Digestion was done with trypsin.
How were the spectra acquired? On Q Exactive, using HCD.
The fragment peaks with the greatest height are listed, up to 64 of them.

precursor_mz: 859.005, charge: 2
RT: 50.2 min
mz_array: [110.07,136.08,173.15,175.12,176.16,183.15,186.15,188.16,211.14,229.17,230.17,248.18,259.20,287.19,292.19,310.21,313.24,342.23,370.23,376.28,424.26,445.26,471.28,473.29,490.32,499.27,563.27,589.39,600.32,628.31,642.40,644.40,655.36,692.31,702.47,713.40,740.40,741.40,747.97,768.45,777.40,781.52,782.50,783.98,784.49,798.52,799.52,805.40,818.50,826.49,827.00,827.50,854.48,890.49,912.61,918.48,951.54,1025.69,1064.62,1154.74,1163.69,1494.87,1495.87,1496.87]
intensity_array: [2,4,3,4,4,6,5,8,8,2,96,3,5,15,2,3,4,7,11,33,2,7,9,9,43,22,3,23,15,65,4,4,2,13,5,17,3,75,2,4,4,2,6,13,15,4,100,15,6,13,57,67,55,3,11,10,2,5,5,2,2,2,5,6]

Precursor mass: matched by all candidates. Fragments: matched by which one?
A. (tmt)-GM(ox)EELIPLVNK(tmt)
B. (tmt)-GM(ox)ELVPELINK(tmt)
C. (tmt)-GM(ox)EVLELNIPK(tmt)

Option A, (tmt)-GM(ox)EELIPLVNK(tmt). Matched fragment ions of the b and y series: 14 for A, 6 for B and 5 for C.

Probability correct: 99%
Peak identities:
376.28: y1
490.32: y2
589.39: y3
702.47: y4
799.52: y5
912.61: y6
1025.69: y7
1154.74: y8
642.40: y9++
287.19: b1
563.27: b3
692.31: b4
805.40: b5
918.48: b6
473.29: y2-NH3
782.50: y5-NH3
370.23: b2-CH4SO
499.27: b3-CH4SO
628.31: b4-CH4SO
741.40: b5-CH4SO
854.48: b6-CH4SO
951.54: b7-CH4SO
1064.62: b8-CH4SO
1163.69: b9-CH4SO
259.20: a1
777.40: a5
890.49: a6
827.00: precursor-CH4SO++
310.21: internal PLV
424.26: internal PLVN
230.17: cleaved tag
827.50: precursor-CH4SO++ 13C